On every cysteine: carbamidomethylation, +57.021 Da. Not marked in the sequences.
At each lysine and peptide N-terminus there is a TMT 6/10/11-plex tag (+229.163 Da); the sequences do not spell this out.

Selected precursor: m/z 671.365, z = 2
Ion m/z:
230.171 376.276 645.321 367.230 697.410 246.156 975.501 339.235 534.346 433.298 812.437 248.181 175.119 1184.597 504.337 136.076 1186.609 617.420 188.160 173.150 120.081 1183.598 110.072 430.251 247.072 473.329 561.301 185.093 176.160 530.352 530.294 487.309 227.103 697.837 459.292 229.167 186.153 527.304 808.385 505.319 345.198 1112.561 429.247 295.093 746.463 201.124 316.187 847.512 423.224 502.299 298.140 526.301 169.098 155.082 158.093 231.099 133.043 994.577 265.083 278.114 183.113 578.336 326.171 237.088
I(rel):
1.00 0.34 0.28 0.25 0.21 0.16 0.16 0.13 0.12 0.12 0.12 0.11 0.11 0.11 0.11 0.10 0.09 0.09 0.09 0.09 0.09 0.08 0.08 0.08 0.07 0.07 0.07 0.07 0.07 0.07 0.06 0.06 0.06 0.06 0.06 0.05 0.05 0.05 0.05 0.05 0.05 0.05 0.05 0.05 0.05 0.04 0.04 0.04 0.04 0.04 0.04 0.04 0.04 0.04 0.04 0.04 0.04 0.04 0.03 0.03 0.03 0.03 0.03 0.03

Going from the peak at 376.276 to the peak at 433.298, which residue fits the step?
Here the gap is 57.022, a match for glycine (G) with its residue mass of 57.021.

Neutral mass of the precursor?
Multiplying (m/z − 1.00728) by 2 gives a neutral mass of 1340.715 Da.

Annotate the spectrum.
{"376.28": "y1", "433.30": "y2", "534.35": "y3", "697.41": "y4", "812.44": "y5", "975.50": "y6", "367.23": "b1", "530.29": "b2", "645.32": "b3", "808.39": "b4", "339.24": "a1", "502.30": "a2", "110.07": "imm H", "136.08": "imm Y", "230.17": "tag ion"}

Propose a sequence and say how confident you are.
HYN[Deamidated]YTGK, firm